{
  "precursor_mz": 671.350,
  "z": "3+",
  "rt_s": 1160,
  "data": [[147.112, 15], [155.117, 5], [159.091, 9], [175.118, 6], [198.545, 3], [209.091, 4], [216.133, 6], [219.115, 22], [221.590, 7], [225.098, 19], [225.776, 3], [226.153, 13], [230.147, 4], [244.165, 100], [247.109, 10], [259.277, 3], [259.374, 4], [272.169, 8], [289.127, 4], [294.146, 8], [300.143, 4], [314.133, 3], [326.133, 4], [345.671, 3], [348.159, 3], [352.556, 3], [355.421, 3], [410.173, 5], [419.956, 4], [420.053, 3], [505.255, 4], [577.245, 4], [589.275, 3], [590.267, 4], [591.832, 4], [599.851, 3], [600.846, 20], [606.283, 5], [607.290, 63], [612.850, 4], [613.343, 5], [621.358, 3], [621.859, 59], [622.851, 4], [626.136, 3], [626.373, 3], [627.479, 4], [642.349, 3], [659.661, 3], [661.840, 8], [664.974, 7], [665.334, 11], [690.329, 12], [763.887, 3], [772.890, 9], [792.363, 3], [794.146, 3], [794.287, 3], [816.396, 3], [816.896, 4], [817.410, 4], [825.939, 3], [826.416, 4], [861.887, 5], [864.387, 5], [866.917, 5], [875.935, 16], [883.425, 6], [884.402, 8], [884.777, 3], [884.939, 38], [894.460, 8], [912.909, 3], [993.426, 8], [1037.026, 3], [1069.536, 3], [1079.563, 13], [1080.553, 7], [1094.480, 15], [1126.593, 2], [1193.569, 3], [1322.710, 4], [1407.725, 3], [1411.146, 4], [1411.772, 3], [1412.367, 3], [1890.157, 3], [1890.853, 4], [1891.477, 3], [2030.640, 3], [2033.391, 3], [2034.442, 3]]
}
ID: HSHSQLPVGTGNKRPGDPK 90%
PTMs: none
Molecular formula: C85H138N30O27
Explained intensity: 32%
Bond coverage: 8 of 18
Protein match: Cyclin-T1 (CCNT1, O60563)
Residues: 528-546
Species: Homo sapiens
Observed mass: 2011.028 Da
Order not shown by the fragments: H1-S2, S4-Q5, G9-D17
Peak identities: y1 +K at 147.112, y2 +P at 244.165, y11 at 1126.593, y12++ +V at 613.343, y13 +P at 1322.710, y16++ +SQL at 825.939, b2 +HS at 225.098, b5 +HSQ at 577.245, b5++ at 289.127, b6 +L at 690.329, b6++ at 345.671, b17++ at 884.939, y2-H2O at 226.153, b17-H2O++ at 875.935

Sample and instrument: The material is from Homo sapiens. The sample: strain: HEK293; material: cell lysate; extract: GFP-Trap affinity pull-down. Protease: trypsin. How were the spectra acquired? On Q Exactive HF-X, using HCD.